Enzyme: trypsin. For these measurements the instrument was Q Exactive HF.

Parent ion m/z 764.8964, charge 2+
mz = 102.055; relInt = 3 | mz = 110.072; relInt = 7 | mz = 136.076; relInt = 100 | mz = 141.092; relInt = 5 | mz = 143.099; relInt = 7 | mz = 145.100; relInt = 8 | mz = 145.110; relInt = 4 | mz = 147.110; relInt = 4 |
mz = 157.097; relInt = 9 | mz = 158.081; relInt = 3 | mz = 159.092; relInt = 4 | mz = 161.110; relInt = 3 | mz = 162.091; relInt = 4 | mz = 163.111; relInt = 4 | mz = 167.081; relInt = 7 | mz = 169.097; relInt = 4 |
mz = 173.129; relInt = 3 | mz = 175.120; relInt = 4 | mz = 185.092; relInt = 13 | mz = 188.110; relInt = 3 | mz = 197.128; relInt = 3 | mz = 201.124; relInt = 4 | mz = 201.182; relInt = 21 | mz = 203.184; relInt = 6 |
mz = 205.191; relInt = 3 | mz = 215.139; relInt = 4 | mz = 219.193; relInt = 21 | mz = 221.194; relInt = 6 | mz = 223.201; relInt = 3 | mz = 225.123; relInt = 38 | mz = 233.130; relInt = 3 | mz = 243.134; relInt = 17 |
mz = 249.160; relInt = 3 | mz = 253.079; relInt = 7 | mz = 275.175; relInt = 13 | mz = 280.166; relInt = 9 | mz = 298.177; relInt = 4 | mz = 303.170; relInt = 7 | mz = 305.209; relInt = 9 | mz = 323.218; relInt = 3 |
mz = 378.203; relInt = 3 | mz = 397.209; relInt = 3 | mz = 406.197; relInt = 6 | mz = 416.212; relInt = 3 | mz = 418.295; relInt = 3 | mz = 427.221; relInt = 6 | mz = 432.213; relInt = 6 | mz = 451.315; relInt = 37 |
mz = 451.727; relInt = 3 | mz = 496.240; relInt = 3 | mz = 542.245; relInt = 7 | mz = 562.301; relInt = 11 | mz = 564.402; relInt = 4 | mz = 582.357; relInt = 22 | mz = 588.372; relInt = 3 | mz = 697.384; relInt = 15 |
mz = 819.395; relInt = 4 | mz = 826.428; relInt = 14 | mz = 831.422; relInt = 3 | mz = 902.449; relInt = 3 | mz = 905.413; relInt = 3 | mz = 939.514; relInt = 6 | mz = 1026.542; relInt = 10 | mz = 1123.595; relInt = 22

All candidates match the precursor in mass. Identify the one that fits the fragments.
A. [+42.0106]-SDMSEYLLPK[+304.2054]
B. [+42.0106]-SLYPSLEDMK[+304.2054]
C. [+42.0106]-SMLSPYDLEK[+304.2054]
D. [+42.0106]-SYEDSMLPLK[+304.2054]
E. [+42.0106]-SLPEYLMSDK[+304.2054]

B fits best.

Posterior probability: 99%
Marked peaks: 451.315: y1, 582.357: y2, 697.384: y3, 826.428: y4, 939.514: y5, 1026.542: y6, 1123.595: y7, 562.301: y7²⁺, 243.134: b2, 406.197: b3, 225.123: b2-H2O, 102.055: a1, 215.139: a2, 378.203: a3, 157.097: internal PS-CO, 167.081: internal PS-H2O, 173.129: internal SL-CO, 185.092: internal PS, 201.124: internal SL, 280.166: internal PSL-H2O, 298.177: internal PSL, 427.221: internal PSLE, 542.245: internal PSLED, 136.076: imm(Y)